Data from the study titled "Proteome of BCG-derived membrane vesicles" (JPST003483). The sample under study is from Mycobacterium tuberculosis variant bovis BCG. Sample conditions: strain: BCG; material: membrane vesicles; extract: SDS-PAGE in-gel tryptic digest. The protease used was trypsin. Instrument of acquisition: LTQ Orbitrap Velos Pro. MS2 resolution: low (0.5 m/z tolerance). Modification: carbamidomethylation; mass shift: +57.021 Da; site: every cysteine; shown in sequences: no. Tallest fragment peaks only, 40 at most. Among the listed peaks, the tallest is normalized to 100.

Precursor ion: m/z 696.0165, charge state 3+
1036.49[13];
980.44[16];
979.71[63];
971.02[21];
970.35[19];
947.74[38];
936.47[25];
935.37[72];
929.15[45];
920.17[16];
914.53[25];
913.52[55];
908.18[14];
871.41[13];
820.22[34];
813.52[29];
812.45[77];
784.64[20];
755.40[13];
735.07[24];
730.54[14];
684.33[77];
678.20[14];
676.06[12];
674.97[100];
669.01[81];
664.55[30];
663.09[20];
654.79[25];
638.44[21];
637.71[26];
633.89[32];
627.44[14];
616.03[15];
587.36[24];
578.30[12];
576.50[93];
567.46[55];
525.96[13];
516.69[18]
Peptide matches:
  KTAM(ox)AVSDDTHTGGAVQKPR	almost certain
PTMs: oxidation on M4
Molecular formula: C85H144N28O31S
Precursor mass error: +0.2 ppm
Bond coverage: 12 of 19
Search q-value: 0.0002
Neutral mass: 2085.028 Da
Stretches of unproven order: A3-A5, S7-D8, G14-A15, V16-K18, P19-R20
Matched peaks: {"y5": 627.44, "y7": 755.40, "y8": 812.45, "y9": 913.52, "y10²⁺": 525.96, "y11²⁺": 576.50, "y12²⁺": 633.89, "y14²⁺": 735.07, "y15²⁺": 784.64, "y18²⁺": 929.15, "y19²⁺": 979.71, "b9": 935.37, "b10": 1036.49, "b11²⁺": 587.36, "b12²⁺": 637.71, "b15²⁺": 730.54, "b18²⁺": 908.18, "b11-H2O²⁺": 578.30, "y16²⁺ or b8": 820.22, "y8 isotope": 813.52, "y9 isotope": 914.53, "b9 isotope": 936.47}